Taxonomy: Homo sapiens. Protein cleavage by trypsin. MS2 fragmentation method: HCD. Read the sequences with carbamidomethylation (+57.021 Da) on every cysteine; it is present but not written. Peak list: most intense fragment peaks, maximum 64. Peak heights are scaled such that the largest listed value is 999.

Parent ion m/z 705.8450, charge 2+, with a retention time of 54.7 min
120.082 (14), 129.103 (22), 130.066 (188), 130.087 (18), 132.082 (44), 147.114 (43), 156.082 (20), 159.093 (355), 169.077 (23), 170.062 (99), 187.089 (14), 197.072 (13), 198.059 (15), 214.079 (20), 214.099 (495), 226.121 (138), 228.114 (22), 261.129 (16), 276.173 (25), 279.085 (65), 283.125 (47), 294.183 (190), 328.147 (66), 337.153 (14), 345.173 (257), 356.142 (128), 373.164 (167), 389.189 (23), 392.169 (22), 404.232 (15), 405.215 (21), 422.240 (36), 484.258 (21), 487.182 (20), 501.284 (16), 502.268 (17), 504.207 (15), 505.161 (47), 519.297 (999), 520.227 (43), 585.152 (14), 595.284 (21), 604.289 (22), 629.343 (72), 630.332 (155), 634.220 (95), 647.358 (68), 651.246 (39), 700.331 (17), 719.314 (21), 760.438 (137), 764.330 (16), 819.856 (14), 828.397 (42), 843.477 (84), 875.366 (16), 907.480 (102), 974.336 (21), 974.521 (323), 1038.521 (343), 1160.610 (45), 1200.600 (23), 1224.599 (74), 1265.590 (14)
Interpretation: WWMM[Oxidation]LQPQFK (0.99)
Modifications: oxidation on M4; Calculated mass: 1409.6624 Da; Mass error: +9.2 ppm; Intensity explained: 71%; Bonds covered: 9 of 9; Neutral mass: 1409.675 Da
Peak assignments: 120.082 Imm-F, 129.103 y1-H2O, 130.087 y1-NH3, 147.114 y1, 159.093 Imm-W, 226.121 int(QP), 261.129 int(M[Oxidation]L), 276.173 y2-H2O, 279.085 int(MM[Oxidation]), 294.183 y2, 345.173 a2, 373.164 b2, 389.189 int(M[Oxidation]LQ), 392.169 int(MM[Oxidation]L), 404.232 y3-H2O, 405.215 y3-NH3, 422.240 y3, 501.284 y4-H2O, 502.268 y4-NH3, 504.207 b3, 519.297 y4, 520.227 int(MM[Oxidation]LQ), 604.289 y9-NH3(2+), 630.332 y5-NH3, 647.358 y5, 651.246 b4, 700.331 b5-CH4SO, 760.438 y6, 764.330 b5, 828.397 b6-CH4SO, 843.477 y7-CH4SO, 875.366 b6-NH3, 907.480 y7, 974.521 y8-CH4SO, 1038.521 y8, 1224.599 y9